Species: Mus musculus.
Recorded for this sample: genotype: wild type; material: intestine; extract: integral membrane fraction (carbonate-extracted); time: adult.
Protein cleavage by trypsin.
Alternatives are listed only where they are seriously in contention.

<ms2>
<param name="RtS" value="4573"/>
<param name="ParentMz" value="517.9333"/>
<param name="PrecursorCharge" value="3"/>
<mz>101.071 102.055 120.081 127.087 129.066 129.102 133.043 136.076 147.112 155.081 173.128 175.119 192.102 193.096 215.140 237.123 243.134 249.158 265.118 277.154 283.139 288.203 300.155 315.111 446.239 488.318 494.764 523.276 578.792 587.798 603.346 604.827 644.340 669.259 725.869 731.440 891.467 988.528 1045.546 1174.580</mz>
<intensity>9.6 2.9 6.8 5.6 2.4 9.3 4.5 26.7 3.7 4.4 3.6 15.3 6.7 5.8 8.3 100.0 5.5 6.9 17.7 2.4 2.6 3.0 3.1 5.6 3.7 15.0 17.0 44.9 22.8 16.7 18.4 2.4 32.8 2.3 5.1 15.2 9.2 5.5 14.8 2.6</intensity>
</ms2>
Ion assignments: 175.119 = y1, 288.203 = y2, 488.318 = y4, 603.346 = y5, 731.440 = y6, 891.467 = y7, 446.239 = y7^2, 988.528 = y8, 494.764 = y8^2, 1045.546 = y9, 523.276 = y9^2, 1174.580 = y10, 587.798 = y10^2, 644.340 = y11^2, 725.869 = y12^2, 265.118 = b2, 578.792 = y10-18^2, 237.123 = a2, 127.087 = int(GP-28), 155.081 = int(GP), 215.140 = int(LE-28), 243.134 = int(LE), 249.158 = int(YL-28), 277.154 = int(YL), 300.155 = int(LEG), 315.111 = int(GPC[Carbamidomethyl]), 102.055 = imm(E), 133.043 = imm(C(cam)), 136.076 = imm(Y)
Potential peptides:
- TYLEGPC[Carbamidomethyl]KDSLLR 99%
Mods: carbamidomethylation on C7; Error: +1.2 ppm; Intensity explained: 89%; Bond coverage: 11 of 12